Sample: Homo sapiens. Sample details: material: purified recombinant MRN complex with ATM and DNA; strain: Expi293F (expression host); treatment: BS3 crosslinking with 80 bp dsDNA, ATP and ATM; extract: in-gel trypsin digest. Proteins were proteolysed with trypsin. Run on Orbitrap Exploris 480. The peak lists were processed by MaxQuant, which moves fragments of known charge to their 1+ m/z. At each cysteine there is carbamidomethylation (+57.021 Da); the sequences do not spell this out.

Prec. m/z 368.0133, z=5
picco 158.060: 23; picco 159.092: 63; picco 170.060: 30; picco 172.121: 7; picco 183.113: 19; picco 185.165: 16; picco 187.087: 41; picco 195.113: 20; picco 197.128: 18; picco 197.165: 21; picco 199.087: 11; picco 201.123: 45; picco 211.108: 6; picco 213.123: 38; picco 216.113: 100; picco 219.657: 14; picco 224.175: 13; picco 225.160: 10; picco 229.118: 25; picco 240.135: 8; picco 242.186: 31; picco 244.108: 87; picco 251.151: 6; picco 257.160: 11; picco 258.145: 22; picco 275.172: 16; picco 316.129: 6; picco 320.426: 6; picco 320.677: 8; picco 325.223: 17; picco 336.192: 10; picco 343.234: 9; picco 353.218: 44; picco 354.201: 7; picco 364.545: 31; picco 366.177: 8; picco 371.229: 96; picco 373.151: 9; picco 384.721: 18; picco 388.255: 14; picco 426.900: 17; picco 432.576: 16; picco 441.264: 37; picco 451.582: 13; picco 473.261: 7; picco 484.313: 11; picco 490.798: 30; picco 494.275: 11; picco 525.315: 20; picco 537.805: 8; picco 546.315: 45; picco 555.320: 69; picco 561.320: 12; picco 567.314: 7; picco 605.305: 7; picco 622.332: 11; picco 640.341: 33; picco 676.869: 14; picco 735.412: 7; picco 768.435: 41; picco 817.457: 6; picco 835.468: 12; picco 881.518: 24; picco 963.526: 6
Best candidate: KIELGWEVIKDHLQK - 99%
PTMs: none
Chemical formula: C85H138N22O23
Theoretical neutral mass: 1835.0305 Da
Bond coverage: 12 of 14
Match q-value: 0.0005
Protein: Serine-protein kinase ATM (ATM, Q13315)
Protein positions: 388-402
Residues the ladder does not order: K1-I2, Q14-K15
Annotated peaks:
GW-CO internal	216.11
b3	371.23
GW internal	244.11
y9²⁺	555.32
imm W	159.09
y9-H2O²⁺	546.32
EV-CO internal	201.12
b3-H2O	353.22
y6	768.44
y7²⁺	441.26
y5	640.34
b2	242.19
y8²⁺	490.80
EV internal	229.12
y7	881.52
y2-NH3	258.15
y4	525.32
y6²⁺	384.72
y10³⁺	432.58
y2	275.17
y11²⁺	676.87
y3	388.26
b2-H2O	224.18
y11³⁺	451.58
b4	484.31
IKDH internal	494.28
y5-H2O	622.33
y2-H2O	257.16
b2-NH3	225.16
a3	343.23
GWE internal	373.15
y5²⁺	320.68
DHL internal	366.18
b3-NH3	354.20
HL internal	251.15
WE internal	316.13
EV-H2O internal	211.11